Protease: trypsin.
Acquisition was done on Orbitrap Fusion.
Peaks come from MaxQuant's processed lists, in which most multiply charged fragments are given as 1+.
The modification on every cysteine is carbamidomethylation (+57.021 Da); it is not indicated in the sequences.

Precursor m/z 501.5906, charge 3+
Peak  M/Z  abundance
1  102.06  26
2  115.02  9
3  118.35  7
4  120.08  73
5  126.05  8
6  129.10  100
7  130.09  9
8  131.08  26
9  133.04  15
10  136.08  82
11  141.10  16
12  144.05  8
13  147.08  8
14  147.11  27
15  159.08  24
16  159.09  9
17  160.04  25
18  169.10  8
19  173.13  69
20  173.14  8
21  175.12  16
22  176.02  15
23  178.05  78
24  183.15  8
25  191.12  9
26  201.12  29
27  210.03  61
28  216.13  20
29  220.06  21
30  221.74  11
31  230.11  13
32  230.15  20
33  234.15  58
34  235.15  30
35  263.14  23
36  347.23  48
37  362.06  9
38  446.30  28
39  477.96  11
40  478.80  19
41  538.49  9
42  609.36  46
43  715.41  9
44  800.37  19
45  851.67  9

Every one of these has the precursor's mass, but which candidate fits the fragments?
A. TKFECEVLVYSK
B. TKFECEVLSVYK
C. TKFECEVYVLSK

C

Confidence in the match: firm, 99%
Peak assignments: 129.10 (y1-H2O), 136.08 (imm(Y)), 120.08 (imm(F)), 234.15 (y2), 347.23 (y3), 609.36 (y5), 446.30 (y4), 147.11 (y1), 102.06 (imm(E)), 230.15 (b2), 216.13 (y2-H2O), 133.04 (imm(C(cam))), 130.09 (y1-NH3)